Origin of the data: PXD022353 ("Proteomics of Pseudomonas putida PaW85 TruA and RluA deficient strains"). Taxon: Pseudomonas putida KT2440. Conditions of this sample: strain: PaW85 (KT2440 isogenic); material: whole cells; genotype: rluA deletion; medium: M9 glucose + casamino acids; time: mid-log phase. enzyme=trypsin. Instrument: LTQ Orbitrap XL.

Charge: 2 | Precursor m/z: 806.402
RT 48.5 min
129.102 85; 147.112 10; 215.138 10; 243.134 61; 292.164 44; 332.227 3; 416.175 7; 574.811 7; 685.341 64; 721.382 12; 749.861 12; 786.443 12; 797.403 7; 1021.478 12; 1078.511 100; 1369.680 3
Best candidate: IEYKGGENPYEGKK
Probability correct: 95%
PTMs: none
Monoisotopic mass: 1610.7940 Da
Explained intensity: 94%
From protein: GTPase Der (der, Q88PJ3)
Protein positions: 445-458
Species: Pseudomonas putida
Residues the ladder does not order: Y3-K4, G6-N8, P9-E11, G12-K13
Annotation: 147.112 = y1 +K; 332.227 = y3 +GK; 721.382 = y6 +PYE; 1021.478 = y9 +GEN; 1078.511 = y10 +G; 1369.680 = y12 +YK; 685.341 = y12++; 749.861 = y13++ +E; 243.134 = b2 +IE; 129.102 = y1-H2O; 215.138 = a2; 797.403 = prec-H2O++; 292.164 = internal YK